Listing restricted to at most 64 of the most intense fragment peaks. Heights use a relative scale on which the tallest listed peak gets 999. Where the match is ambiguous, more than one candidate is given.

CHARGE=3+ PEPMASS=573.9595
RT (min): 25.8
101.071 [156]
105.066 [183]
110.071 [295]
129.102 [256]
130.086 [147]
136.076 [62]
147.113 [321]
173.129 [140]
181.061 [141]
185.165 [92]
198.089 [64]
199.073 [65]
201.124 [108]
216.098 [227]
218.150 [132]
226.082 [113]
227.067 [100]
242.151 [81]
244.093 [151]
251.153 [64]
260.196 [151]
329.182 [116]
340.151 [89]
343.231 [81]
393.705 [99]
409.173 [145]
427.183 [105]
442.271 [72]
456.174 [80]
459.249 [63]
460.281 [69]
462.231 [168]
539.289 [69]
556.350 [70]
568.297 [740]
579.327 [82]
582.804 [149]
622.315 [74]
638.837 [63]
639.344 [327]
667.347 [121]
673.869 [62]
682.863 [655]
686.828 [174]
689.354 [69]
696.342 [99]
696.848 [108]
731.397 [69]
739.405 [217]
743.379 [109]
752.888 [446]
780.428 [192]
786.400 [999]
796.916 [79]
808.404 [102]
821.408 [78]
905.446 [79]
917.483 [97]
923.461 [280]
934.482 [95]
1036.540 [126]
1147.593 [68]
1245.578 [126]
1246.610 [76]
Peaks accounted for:
  147.113 y1
  260.196 y2
  731.397 y6
  638.837 y10^2
  696.342 y11^2
  752.888 y12^2
  216.098 b2
  329.182 b3
  129.102 y1-18
  130.086 y1-17
  808.404 y13-17^2
  198.089 b2-18
  199.073 b2-17
  427.183 b4-17
  101.071 imm. Q
  136.076 imm. Y
  696.848 y11^2 13C
Potential peptides: {"SQLDRYPELENDIK": "probable"}
Elemental formula: C74H118N20O27
Intensity explained: 25%
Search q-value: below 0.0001
From protein: Exonuclease RNase T and DNA polymerase III (Celly_0486, F0R9Z2)
Position in protein: 167-180
Residues whose order the peaks leave open: S1-Q2, R5-E8, L9-D12

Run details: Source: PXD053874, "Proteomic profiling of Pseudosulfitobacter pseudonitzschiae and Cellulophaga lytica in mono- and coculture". The study's record names Cellulophaga lytica and Pseudosulfitobacter pseudonitzschiae. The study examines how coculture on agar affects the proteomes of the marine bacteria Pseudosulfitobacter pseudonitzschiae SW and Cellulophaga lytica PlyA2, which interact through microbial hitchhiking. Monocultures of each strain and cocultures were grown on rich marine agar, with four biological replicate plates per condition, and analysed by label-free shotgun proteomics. Conditions of this sample: material: cells from agar colonies; medium: RMAR agar (1.2% agar). Protease: trypsin. Precursors were fragmented using HCD; instrument: Orbitrap Exploris 480.